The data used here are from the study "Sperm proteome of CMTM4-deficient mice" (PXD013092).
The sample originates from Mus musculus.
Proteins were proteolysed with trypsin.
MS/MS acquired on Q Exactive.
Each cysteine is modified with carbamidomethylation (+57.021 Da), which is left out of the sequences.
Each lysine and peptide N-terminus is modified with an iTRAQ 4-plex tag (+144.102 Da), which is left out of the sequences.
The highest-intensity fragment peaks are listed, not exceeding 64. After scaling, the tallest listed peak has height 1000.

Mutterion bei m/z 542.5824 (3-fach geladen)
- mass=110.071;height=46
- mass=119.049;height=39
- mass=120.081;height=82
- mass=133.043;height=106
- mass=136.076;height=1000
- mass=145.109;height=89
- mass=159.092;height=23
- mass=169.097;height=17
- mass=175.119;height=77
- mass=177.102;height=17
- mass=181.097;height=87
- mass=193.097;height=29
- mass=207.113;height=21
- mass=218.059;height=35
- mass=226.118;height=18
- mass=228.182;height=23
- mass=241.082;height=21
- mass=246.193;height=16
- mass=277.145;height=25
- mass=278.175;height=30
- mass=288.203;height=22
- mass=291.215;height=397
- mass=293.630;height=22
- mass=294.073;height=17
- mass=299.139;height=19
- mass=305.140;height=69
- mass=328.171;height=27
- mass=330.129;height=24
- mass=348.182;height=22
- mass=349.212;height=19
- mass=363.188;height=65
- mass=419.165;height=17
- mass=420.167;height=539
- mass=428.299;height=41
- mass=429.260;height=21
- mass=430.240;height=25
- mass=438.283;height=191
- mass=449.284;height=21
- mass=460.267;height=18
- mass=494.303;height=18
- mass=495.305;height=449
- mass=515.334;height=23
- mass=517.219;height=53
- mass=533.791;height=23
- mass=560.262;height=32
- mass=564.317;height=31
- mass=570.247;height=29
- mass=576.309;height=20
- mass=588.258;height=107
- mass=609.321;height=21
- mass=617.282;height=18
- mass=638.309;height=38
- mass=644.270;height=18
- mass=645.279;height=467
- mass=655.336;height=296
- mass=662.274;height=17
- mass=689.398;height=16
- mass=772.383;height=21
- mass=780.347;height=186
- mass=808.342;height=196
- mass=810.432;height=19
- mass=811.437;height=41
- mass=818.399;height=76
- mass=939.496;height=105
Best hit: CDPAGYYCGFK - 0.99
Calculated monoisotopic mass: 1624.7258 Da
Precursor mass error: -0.2 ppm
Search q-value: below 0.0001
Measured neutral mass: 1624.725 Da
Stretches of unproven order: none
Marked peaks:
120.081 F immonium
133.043 C(cam) immonium
136.076 Y immonium
145.109 whole tag
169.097 internal-PA
218.059 internal-CG
226.118 internal-PAG
277.145 a1
291.215 y1
305.140 b1
328.171 y4++
420.167 b2
438.283 y2
495.305 y3
517.219 b3
560.262 a4
570.247 b4-H2O
588.258 b4
617.282 a5
638.309 y4-NH3
645.279 b5
655.336 y4
780.347 a6
808.342 b6
818.399 y5